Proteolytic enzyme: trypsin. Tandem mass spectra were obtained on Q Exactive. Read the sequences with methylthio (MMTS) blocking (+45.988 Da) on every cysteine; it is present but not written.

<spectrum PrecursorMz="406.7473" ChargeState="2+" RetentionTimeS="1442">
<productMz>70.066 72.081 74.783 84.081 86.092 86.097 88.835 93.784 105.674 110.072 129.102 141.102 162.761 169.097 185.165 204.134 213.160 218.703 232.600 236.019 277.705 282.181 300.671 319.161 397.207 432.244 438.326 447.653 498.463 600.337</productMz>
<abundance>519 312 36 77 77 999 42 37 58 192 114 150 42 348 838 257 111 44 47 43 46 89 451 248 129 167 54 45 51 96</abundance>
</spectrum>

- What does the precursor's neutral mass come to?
  In daltons, 811.480, from (m/z − 1.00728) × 2.

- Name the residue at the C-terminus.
  The residue is lysine (K).

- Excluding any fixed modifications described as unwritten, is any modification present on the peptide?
  Yes, this peptide carries deamidation on N6.

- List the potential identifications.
  * VIPALN(deam)GK (prob. 0.95)

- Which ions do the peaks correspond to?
  70.066 [immonium P], 72.081 [immonium V], 84.081 [immonium K-NH3], 86.097 [immonium L/I], 129.102 [y1-H2O], 141.102 [internal-PA-CO], 169.097 [internal-PA], 185.165 [a2], 204.134 [y2], 213.160 [b2], 282.181 [internal-IPA], 300.671 [y6^2+], 319.161 [y3], 397.207 [internal-PALN(deam)], 432.244 [y4], 600.337 [y6]

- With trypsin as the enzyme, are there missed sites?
  None present.

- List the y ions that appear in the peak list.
  y2, y3, y4 and y6.

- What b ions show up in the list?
  b2.